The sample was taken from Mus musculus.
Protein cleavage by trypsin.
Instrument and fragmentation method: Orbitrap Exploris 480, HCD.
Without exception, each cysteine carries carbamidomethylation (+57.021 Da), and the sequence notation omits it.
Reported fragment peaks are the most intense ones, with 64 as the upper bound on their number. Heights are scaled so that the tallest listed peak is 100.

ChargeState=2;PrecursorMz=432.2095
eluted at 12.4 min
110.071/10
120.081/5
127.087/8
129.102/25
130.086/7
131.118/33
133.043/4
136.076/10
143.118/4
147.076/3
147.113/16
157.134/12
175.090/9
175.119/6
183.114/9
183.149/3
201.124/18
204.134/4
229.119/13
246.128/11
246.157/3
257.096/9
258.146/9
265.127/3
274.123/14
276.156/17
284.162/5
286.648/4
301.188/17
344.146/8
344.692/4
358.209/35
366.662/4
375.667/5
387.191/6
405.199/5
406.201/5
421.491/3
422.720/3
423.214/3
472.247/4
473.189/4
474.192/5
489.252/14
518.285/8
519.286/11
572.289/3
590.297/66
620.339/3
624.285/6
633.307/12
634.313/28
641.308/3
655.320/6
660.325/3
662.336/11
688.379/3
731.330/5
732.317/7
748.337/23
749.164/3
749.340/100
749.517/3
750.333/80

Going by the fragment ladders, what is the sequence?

The precursor sits at m/z 432.2095 with charge 2+, so the neutral mass is 862.404 Da.

Starting from water plus a proton (19.018), the y series reads from the C-terminus:
y1 147.113: +128.095 = K
y2 204.134: +57.021 = G
y3 301.188: +97.054 = P
y4 358.209: +57.021 = G
y5 489.252: +131.043 = M
y6 590.297: +101.045 = T
y7 750.333: +160.036 = C(+57.02)
Gap from the last y ion to MH+: 113.08 = L/I

Sequence matched: LCTMGPGK (theoretical mass 862.404 Da). Note that the steps do not separate L from I.

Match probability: 99%
Ions assigned: 129.102 y1-18 | 130.086 y1-17 | 133.043 Imm-C(cam) | 147.113 y1 | 204.134 y2 | 246.128 a2 | 274.123 b2 | 284.162 y3-17 | 286.648 y6-18^2+ | 301.188 y3 | 358.209 y4 | 366.662 y7-18^2+ | 375.667 y7^2+ | 489.252 y5 | 572.289 y6-18 | 590.297 y6 | 732.317 y7-18 | 750.333 y7